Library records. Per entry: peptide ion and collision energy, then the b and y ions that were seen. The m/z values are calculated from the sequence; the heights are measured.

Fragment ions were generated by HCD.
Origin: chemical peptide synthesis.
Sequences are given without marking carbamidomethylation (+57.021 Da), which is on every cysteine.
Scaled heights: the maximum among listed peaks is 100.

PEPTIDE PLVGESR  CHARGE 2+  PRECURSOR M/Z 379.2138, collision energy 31
175.119 / 14 y1
211.144 / 38 b2
262.151 / 16 y2
274.145 / 1 y5^2
310.213 / 5 b3
391.194 / 2 y3
448.215 / 28 y4
496.277 / 2 b5
547.283 / 100 y5
583.309 / 1 b6
660.367 / 39 y6

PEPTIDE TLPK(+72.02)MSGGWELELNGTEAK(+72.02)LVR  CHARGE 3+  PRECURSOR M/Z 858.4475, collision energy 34
175.119 / 81 y1
215.139 / 42 b2
274.187 / 21 y2
387.271 / 27 y3
512.308 / 7 b4
587.388 / 21 y4
643.348 / 11 b5
651.357 / 12 y11^2
658.425 / 57 y5
787.467 / 34 y6
844.423 / 8 b8
888.515 / 19 y7
945.536 / 90 y8
1030.503 / 16 b9
1059.579 / 100 y9
1159.545 / 25 b10
1172.663 / 70 y10
1272.629 / 8 b11
1401.672 / 13 b12
1414.790 / 7 y12

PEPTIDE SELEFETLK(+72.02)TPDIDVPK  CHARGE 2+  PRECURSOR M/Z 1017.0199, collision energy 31
147.113 / 30 y1
217.082 / 55 b2
244.166 / 100 y2
330.166 / 53 b3
343.234 / 19 y3
458.261 / 15 y4
459.209 / 49 b4
571.345 / 18 y5
599.340 / 10 y10^2
606.277 / 22 b5
735.320 / 13 b6
783.425 / 95 y7
836.367 / 13 b7
852.441 / 3 y14^2
884.472 / 91 y8
949.451 / 13 b8
973.504 / 2 y16^2
1084.589 / 59 y9
1149.567 / 7 b9
1197.672 / 21 y10
1250.615 / 4 b10
1298.720 / 38 y11
1347.668 / 1 b11
1427.763 / 44 y12
1574.831 / 13 y13
1690.806 / 6 b14
1703.874 / 7 y14

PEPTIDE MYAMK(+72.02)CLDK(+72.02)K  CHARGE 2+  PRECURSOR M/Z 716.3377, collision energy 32
147.113 / 61 y1
295.111 / 75 b2
347.229 / 100 y2
349.156 / 2 b5^2
366.148 / 85 b3
462.256 / 28 y3
575.340 / 25 y4
650.817 / 1 y9^2
697.305 / 4 b5
1137.564 / 1 y8

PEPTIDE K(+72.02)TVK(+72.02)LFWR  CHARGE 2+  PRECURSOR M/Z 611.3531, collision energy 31
175.119 / 100 y1
302.171 / 51 b2
361.198 / 19 y2
401.239 / 26 b3
431.258 / 2 b6^2
508.267 / 28 y3
601.356 / 4 b4
621.351 / 45 y4
821.467 / 58 y5
920.535 / 90 y6
1021.583 / 57 y7

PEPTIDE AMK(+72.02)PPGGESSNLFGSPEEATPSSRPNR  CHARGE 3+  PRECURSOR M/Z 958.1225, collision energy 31
175.119 / 9 y1
203.085 / 7 b2
403.201 / 41 b3
407.220 / 1 y7^2
457.744 / 2 y8^2
493.262 / 6 y9^2
500.254 / 2 b4
557.784 / 1 y10^2
597.307 / 1 b5
622.305 / 1 y11^2
714.347 / 2 y13^2
742.858 / 6 y14^2
815.383 / 1 b16^2
816.392 / 8 y15^2
840.392 / 2 b8
872.934 / 5 y16^2
927.424 / 2 b9
929.956 / 1 y17^2
973.472 / 5 y18^2
985.517 / 1 y9
1016.988 / 3 y19^2
1081.509 / 5 y20^2
1110.020 / 3 y21^2
1128.499 / 3 b11
1138.531 / 12 y22^2
1187.057 / 37 y23^2
1235.583 / 100 y24^2
1335.641 / 1 y25^2
1340.655 / 1 y12
1388.651 / 2 b13
1484.709 / 1 y14
1744.861 / 1 y16

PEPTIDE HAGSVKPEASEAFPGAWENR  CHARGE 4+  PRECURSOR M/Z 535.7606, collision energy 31
105.055 / 2 b2^2
175.119 / 42 y1
209.103 / 33 b2
266.125 / 5 b3
289.162 / 21 y2
290.664 / 1 b6^2
293.156 / 1 b9^3
302.646 / 2 y4^2
353.157 / 7 b4
365.181 / 1 b11^3
403.711 / 7 b8^2
415.201 / 100 y7^2
418.204 / 21 y3
439.230 / 9 b9^2
452.225 / 11 b5
482.746 / 9 b10^2
488.735 / 3 y8^2
489.241 / 2 b15^3
547.267 / 25 b11^2
563.606 / 2 y15^3
580.320 / 7 b6
582.786 / 58 b12^2
604.284 / 32 y4
632.291 / 1 y11^2
656.320 / 23 b13^2
675.321 / 26 y5
677.373 / 1 b7
732.331 / 76 y13^2
732.342 / 76 y6
733.357 / 27 b15^2
768.876 / 3 b16^2
806.416 / 5 b8
829.395 / 67 y7
877.453 / 6 b9
964.485 / 2 b10
1093.527 / 1 b11
1164.564 / 5 b12
1311.633 / 1 b13

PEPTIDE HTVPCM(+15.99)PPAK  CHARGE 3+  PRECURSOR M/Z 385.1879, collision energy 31
147.113 / 25 y1
206.631 / 9 y4^2
218.121 / 2 b4^2
218.150 / 6 y2
239.114 / 31 b2
280.149 / 1 y5^2
315.203 / 34 y3
338.182 / 53 b3
360.164 / 5 y6^2
412.255 / 100 y4
468.707 / 1 b8^2
559.291 / 17 y5

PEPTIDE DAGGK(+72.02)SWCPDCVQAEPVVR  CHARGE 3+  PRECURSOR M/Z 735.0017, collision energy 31
175.119 / 41 y1
187.071 / 15 b2
235.658 / 10 y4^2
244.093 / 8 b3
274.187 / 9 y2
301.114 / 8 b4
373.256 / 5 y3
387.674 / 2 b7^2
399.727 / 1 y7^2
449.261 / 4 y8^2
470.309 / 84 y4
501.230 / 26 b5
529.277 / 2 y9^2
588.262 / 14 b6
599.351 / 35 y5
670.388 / 100 y6
774.342 / 11 b7
798.447 / 100 y7
897.515 / 31 y8
1008.967 / 1 y17^2
1014.943 / 1 b18^2
1044.485 / 1 y18^2
1057.546 / 13 y9
1146.452 / 1 b10
1306.483 / 1 b11

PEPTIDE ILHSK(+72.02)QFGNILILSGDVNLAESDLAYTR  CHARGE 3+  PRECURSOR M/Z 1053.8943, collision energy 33
175.119 / 19 y1
227.175 / 16 b2
276.167 / 21 y2
364.234 / 10 b3
439.230 / 24 y3
451.266 / 4 b4
463.758 / 5 b7^2
492.269 / 2 b8^2
510.267 / 20 y4
549.291 / 60 b9^2
605.833 / 100 b10^2
623.351 / 48 y5
651.382 / 10 b5
662.375 / 28 b11^2
718.917 / 9 b12^2
738.378 / 13 y6
775.459 / 2 b13^2
779.441 / 25 b6
825.410 / 43 y7
926.509 / 18 b7
954.453 / 51 y8
983.531 / 13 b8
1025.490 / 95 y9
1068.097 / 3 b19^2
1097.574 / 83 b9
1138.574 / 34 y10
1210.658 / 73 b10
1211.652 / 48 b22^2
1252.617 / 71 y11
1323.742 / 54 b11
1351.685 / 27 y12
1436.826 / 29 b12
1442.758 / 18 b26^2
1466.712 / 17 y13
1523.734 / 45 y14
1549.910 / 8 b13
1610.766 / 44 y15
1723.850 / 23 y16
1808.990 / 2 b16
1836.934 / 5 y17

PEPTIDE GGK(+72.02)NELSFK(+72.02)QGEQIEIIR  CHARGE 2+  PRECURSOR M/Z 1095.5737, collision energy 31
115.050 / 3 b2
175.119 / 85 y1
288.203 / 28 y2
315.166 / 73 b3
401.287 / 11 y3
429.209 / 27 b4
530.330 / 73 y4
558.252 / 23 b5
643.414 / 18 y5
645.820 / 8 b11^2
671.336 / 19 b6
758.368 / 9 b7
771.472 / 23 y6
774.370 / 9 b13^2
900.515 / 12 y7
957.536 / 100 y8
1085.595 / 53 y9
1233.611 / 4 b10
1285.711 / 84 y10
1432.779 / 20 y11
1519.812 / 73 y12

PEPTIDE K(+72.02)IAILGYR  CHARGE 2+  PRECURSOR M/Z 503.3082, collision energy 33
175.119 / 8 y1
314.207 / 11 b2
338.182 / 1 y2
385.245 / 13 b3
395.204 / 10 y3
498.329 / 2 b4
508.288 / 18 y4
621.372 / 18 y5
692.409 / 100 y6
805.493 / 18 y7

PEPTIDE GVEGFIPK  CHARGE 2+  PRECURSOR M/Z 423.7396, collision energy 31
147.113 / 18 y1
157.097 / 47 b2
244.166 / 100 y2
252.663 / 1 y4^2
281.173 / 2 y5^2
286.140 / 3 b3
343.161 / 1 b4
345.695 / 1 y6^2
357.250 / 5 y3
395.229 / 1 y7^2
490.230 / 12 b5
504.318 / 1 y4
561.340 / 16 y5
603.314 / 10 b6
690.382 / 38 y6
700.366 / 1 b7

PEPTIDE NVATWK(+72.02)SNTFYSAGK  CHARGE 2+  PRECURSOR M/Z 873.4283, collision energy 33
147.113 / 17 y1
204.134 / 20 y2
214.119 / 100 b2
275.171 / 19 y3
285.156 / 36 b3
362.203 / 42 y4
386.203 / 22 b4
525.267 / 29 y5
672.335 / 22 y6
773.383 / 13 y7
887.426 / 18 y8
974.458 / 82 y9
1174.574 / 55 y10
1360.653 / 25 y11
1461.701 / 25 y12
1532.738 / 23 y13